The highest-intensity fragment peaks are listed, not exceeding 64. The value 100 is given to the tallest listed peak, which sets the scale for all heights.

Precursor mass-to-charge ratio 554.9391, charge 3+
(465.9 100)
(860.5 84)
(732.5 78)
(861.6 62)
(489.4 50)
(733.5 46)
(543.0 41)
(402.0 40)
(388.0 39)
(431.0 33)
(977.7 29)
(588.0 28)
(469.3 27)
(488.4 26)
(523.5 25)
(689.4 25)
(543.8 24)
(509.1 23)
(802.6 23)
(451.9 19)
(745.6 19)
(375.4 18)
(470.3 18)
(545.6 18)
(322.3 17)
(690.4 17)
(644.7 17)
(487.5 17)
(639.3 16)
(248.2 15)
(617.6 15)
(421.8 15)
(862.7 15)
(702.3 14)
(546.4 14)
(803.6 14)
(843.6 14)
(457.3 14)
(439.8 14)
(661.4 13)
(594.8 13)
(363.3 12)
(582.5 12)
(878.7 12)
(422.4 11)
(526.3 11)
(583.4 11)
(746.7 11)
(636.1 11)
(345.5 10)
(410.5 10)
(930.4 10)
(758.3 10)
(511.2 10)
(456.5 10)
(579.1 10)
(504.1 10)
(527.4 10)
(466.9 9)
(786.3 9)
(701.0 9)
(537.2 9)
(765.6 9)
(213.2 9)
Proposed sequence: MLKDEGQKDENDLK
Assignment confidence: 90%
Lower-ranked matches: -
Modifications: none; Share of listed intensity explained: 25%; Bonds covered: 7 of 13; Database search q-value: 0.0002; Species: Mus musculus; Stretches of unproven order: M1-D4, E5-Q7, L13-K14
Annotated peaks: 375.4 is y_3, 489.4 is y_4, 733.5 is y_6, 488.4 is b_4, 402.0 is b_7++, 465.9 is b_8++, 523.5 is b_9++, 588.0 is b_10++, 702.3 is b_12++

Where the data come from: Sample: Mus musculus. Recorded for this sample: run type: fraction series; material: brain; extract: whole proteome, in-gel tryptic digest; fraction: 11. Proteins were cut into peptides with trypsin. Data were collected with CID fragmentation on LTQ Orbitrap. Fragment masses are of low resolution, good to about 0.5 m/z.